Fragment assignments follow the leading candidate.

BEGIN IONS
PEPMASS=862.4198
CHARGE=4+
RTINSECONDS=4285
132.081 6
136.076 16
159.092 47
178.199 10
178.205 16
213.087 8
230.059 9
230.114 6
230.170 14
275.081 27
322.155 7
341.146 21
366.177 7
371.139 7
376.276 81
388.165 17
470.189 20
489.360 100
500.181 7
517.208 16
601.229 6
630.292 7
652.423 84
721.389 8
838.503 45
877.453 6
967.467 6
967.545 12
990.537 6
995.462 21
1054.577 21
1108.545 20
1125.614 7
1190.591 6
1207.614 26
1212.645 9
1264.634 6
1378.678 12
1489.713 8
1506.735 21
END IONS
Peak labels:
m/z 136.08: immonium Y
m/z 159.09: immonium W
m/z 213.09: internal PD
m/z 230.17: tag ion
m/z 275.08: b2
m/z 341.15: internal QPD
m/z 366.18: internal IDH
m/z 371.14: b3-NH3
m/z 376.28: y1
m/z 388.17: b3
m/z 470.19: internal PDQE
m/z 489.36: y2
m/z 500.18: b4-NH3
m/z 517.21: b4
m/z 601.23: internal PDQEM
m/z 630.29: b5
m/z 652.42: y3
m/z 838.50: y4
m/z 967.47: a8
m/z 967.55: y5
m/z 995.46: b8
m/z 1054.58: y6
m/z 1108.55: b9
m/z 1125.61: y7
m/z 1190.59: b10-NH3
m/z 1207.61: b10
m/z 1212.65: y8
m/z 1264.63: b11
m/z 1378.68: b12
m/z 1489.71: b13-NH3
m/z 1506.74: b13
Interpretation: C[+57.0215]NLEIIDHIVGNQPDQEMQSASEWYLK[+229.1629]
Certainty: high, 99%
Chemical formula: C147[13C]4H233N38[15N]O49S2
Theoretical neutral mass: 3445.6485 Da
Mass error: +0.5 ppm
Matched intensity: 91%
Bond coverage: 18 of 26
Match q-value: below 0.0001
From protein: 4-hydroxyphenylpyruvate dioxygenase (Hpd, P49429)
Residues: 176-202
Species: Mus musculus
Stretches of unproven order: C1-N2, I6-H8, P14-Q19

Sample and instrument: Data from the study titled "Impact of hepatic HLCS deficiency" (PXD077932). The biological source of the sample is Mus musculus. Sample conditions: run type: fraction series; material: liver; genotype: Hlcs floxed; time: 24 h fasted; tmt mix: eGFP-injected control and iCre-injected Hlcs liver knockout; fraction: 13. The protease here was trypsin. Mass spectrometer: Orbitrap Fusion Lumos. Fragmentation method: HCD.